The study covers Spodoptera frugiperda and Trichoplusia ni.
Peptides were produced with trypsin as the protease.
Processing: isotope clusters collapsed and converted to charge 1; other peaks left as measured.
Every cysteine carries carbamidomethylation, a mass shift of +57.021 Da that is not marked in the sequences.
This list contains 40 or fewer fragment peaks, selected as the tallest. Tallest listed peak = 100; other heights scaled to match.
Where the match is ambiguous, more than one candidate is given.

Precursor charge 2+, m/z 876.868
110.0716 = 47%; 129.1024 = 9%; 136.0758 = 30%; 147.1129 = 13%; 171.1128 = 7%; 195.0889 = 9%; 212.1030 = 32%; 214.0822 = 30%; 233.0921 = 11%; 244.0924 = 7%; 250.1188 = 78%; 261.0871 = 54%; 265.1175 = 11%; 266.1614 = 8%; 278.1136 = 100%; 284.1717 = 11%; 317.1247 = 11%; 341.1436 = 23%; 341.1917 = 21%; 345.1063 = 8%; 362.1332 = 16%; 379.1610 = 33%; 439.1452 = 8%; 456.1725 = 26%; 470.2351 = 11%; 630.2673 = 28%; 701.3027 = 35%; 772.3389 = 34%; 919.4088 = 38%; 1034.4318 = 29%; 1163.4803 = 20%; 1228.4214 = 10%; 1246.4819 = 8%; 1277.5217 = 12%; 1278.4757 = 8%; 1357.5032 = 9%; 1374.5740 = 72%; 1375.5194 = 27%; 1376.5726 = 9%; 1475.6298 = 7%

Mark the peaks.
110.07 [immonium H] | 129.10 [y1-H2O] | 136.08 [immonium Y] | 147.11 [y1] | 195.09 [GH internal] | 212.10 [PN internal] | 244.09 [NE internal] | 250.12 [a2] | 261.09 [b2-NH3] | 265.12 [YT internal] | 266.16 [y2-H2O] | 278.11 [b2] | 284.17 [y2] | 341.14 [PNE internal] | 341.19 [y3] | 362.13 [b3-NH3] | 379.16 [b3] | 456.17 [PNED internal] | 470.24 [y4] | 630.27 [y5] | 701.30 [y6] | 772.34 [y7] | 919.41 [y8] | 1034.43 [y9] | 1163.48 [y10] | 1277.52 [y11] | 1374.57 [y12] | 1475.63 [y13]

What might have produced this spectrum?
NYTPNEDFAACEGHK
Confidence: confident